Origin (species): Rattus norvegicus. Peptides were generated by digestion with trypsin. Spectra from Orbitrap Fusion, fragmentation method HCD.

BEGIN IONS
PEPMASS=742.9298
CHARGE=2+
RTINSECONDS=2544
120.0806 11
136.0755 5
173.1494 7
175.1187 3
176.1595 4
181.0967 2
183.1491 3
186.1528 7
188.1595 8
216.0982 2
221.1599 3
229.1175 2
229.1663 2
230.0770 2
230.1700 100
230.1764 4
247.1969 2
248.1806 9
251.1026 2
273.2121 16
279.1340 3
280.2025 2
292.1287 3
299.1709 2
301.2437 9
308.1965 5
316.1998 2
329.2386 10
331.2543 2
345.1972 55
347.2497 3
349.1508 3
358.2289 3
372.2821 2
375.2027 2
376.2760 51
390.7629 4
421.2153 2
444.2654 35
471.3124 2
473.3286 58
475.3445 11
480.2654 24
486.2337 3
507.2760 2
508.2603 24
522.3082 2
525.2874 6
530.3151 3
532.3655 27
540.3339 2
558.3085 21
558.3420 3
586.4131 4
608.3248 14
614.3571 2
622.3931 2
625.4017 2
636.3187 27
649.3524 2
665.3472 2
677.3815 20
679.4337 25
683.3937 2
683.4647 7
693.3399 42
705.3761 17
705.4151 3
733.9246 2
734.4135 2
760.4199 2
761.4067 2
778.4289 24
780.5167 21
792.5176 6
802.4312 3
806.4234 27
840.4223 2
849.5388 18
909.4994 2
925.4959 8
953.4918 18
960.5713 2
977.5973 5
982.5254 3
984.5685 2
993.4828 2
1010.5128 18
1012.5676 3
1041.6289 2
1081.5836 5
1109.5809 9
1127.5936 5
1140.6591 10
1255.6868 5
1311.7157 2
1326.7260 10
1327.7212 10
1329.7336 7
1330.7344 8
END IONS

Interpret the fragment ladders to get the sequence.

The neutral mass calculated from the precursor m/z 742.9298 and charge 2+ is 1483.845 Da.

From a start of water plus a proton (19.018), the y ions read from the C-terminal end:
y1 376.2760: +357.2582 = K(+229.16)
y2 475.3445: +99.0685 = V
y3 532.3655: +57.0210 = G
y4 679.4337: +147.0682 = F
y5 792.5176: +113.0839 = L/I
y6 849.5388: +57.0212 = G
y7 977.5973: +128.0585 = Q
y8 1140.6591: +163.0618 = Y
The gap from the last y ion to the whole peptide (MH+) is 344.19, which corresponds to D with the terminal +229.16

b-ion ladder, read starting at the N-terminus, from a single proton (1.007):
b1 345.1972: +344.1899 = D with the terminal +229.16
b2 508.2603: +163.0631 = Y
b3 636.3187: +128.0584 = Q
b4 693.3399: +57.0212 = G
b5 806.4234: +113.0835 = L/I
b6 953.4918: +147.0684 = F
b7 1010.5128: +57.0210 = G
b8 1109.5809: +99.0681 = V
The last b ion falls 357.26 short of MH+ minus water, which corresponds to K(+229.16)

Match = [TMT6plex]-DYQGLFGVK[TMT6plex], mass (calc.) = 1483.844 Da. The ladders do not distinguish L from I.

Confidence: 0.99
What each peak is:
120.0806,immonium F
136.0755,immonium Y
230.1700,intact tag
292.1287,int. YQ
299.1709,int. QGL
345.1972,b1
349.1508,int. YQG
375.2027,int. GLFG
376.2760,y1
475.3445,y2
480.2654,a2
508.2603,b2
532.3655,y3
608.3248,a3
636.3187,b3
665.3472,a4
679.4337,y4
693.3399,b4
733.9246,precursor-H2O^2
734.4135,precursor-NH3^2
778.4289,a5
792.5176,y5
806.4234,b5
849.5388,y6
925.4959,a6
953.4918,b6
960.5713,y7-NH3
977.5973,y7
982.5254,a7
993.4828,b7-NH3
1010.5128,b7
1081.5836,a8
1109.5809,b8
1140.6591,y8